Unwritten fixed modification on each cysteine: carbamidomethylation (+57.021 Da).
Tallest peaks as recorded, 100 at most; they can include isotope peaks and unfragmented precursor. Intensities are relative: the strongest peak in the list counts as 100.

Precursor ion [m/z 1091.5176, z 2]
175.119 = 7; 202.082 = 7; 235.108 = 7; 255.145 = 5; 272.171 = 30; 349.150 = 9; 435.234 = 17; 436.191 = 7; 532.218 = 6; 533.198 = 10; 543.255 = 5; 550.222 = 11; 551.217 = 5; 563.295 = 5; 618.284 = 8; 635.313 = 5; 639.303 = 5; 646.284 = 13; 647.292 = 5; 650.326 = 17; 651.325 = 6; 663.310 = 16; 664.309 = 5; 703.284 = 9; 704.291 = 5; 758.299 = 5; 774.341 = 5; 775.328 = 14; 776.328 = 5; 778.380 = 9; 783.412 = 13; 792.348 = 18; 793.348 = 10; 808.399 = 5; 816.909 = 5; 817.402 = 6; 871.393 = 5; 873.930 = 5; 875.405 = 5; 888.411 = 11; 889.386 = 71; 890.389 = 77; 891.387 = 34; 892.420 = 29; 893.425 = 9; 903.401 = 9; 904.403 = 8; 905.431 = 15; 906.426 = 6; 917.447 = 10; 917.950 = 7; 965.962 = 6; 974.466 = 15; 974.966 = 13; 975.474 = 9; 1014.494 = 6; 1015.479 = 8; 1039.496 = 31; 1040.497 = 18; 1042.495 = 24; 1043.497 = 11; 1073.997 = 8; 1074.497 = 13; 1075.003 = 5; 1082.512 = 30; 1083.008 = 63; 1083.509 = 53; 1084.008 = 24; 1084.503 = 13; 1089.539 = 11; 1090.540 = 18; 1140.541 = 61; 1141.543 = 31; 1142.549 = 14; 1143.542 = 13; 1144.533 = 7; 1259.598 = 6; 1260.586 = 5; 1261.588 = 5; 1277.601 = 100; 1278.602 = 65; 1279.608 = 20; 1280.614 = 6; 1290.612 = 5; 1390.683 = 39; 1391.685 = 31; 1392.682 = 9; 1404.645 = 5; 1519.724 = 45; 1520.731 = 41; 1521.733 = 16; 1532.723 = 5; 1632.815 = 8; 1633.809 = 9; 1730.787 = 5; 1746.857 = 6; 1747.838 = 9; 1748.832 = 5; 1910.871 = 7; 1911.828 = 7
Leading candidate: YANSNIEIHTFNQSQYPR (prob. 99%)
Modified residues: none | Monoisotopic mass: 2181.0239 Da | Share of listed intensity explained: 76% | Backbone bonds with an ion: 16 of 17 | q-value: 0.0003 | Residues the ladder does not order: Y1-A2
Peaks accounted for:
  1277.601 y10
  1278.602 y10 M+1
  1083.008 p-NH3++
  1140.541 y9
  1083.509 p-NH3++ M+1
  1519.724 y12
  1520.731 y12 M+1
  1390.683 y11
  1039.496 y8
  1391.685 y11 M+1
  1141.543 y9 M+1
  272.171 y2
  1082.512 p-H2O++
  892.420 y7
  1042.495 b9
  1084.008 p-NH3++ M+2
  1279.608 y10 M+2
  1040.497 y8 M+1
  792.348 b7
  650.326 y5
  435.234 y3
  663.310 b6
  1521.733 y12 M+2
  905.431 b8
  974.466 y16++
  775.328 b7-NH3
  1142.549 y9 M+2
  974.966 y16++ M+1
  1084.503 p-NH3++ M+3
  646.284 b6-NH3
  888.411 b8-NH3
  1043.497 b9 M+1
  550.222 b5
  917.447 y15++
  533.198 b5-NH3
  793.348 b7 M+1
  1633.809 y13 M+1
  349.150 b3
  778.380 y6
  893.425 y7 M+1
  975.474 y16++ M+2
  1392.682 y11 M+2
  1632.815 y13
  175.119 y1
  1910.871 b16
  202.082 int. NS
  235.108 b2
  917.950 y15++ M+1
  1746.857 y14
  1014.494 a9
  1259.598 y10-H2O
  965.962 y16-NH3++
  1280.614 y10 M+3
  532.218 b5-H2O
  651.325 y5 M+1
  774.341 b7-H2O
  255.145 y2-NH3
  776.328 b7-NH3 M+1
  1290.612 b11
  808.399 y13-NH3++
  873.930 y14++
  635.313 a6
  1404.645 b12
  563.295 y4
  1730.787 b15-NH3
  875.405 y7-NH3
  1532.723 b13
  816.909 y13++
  639.303 y10++
  647.292 b6-NH3 M+1
  664.309 b6 M+1

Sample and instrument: Sample species: Musa AAB Group. Lyophilized fruit pulp; phenol extraction with ammonium acetate precipitation; 20 µg protein trypsin digested, C18 spin column cleanup; Ultimate 3000 UPLC with Q Exactive Orbitrap; label-free quantification in Progenesis with Mascot search. Recorded for this sample: material: fruit pulp; extract: phenol extraction, ammonium acetate precipitation, tryptic digest. Proteolysis was carried out with trypsin. Instrument | Q Exactive.